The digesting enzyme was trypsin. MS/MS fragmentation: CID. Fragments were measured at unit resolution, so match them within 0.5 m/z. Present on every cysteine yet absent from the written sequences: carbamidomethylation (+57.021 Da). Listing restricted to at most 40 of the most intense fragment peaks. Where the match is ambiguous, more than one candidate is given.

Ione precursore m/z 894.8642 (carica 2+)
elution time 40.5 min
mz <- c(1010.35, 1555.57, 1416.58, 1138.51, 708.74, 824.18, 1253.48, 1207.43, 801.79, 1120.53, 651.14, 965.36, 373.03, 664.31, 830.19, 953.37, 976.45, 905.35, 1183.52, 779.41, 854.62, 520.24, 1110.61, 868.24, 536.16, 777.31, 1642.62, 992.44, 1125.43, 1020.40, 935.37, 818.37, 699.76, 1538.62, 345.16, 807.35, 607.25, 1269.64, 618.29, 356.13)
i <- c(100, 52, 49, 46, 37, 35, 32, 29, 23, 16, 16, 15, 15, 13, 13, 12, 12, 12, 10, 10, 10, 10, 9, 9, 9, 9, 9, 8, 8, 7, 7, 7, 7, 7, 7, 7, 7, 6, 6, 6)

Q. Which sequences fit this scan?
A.
  WWYDKGECGSGGGDSK 99%

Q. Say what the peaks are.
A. {"345.16": "a2", "356.13": "b2-NH3", "373.03": "b2", "520.24": "y6", "536.16": "b3", "607.25": "y7", "618.29": "y13-H2O^2", "651.14": "b4", "664.31": "y8", "699.76": "y14-H2O^2", "708.74": "y14^2", "779.41": "b5", "801.79": "y15^2", "807.35": "y9-NH3", "818.37": "b6-H2O", "824.18": "y9", "935.37": "y10-H2O", "953.37": "y10", "965.36": "b7", "992.44": "y11-H2O", "1010.35": "y11", "1120.53": "y12-H2O", "1125.43": "b8", "1138.51": "y12", "1253.48": "y13", "1269.64": "b10", "1416.58": "y14", "1538.62": "b14-NH3", "1555.57": "b14", "1642.62": "b15"}

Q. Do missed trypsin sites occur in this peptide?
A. 1, located after K5.

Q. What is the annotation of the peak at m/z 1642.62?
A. m/z 1642.62 corresponds to b15, i.e. the first 15 residues (WWYDKGECGSGGGDS), charge 1+.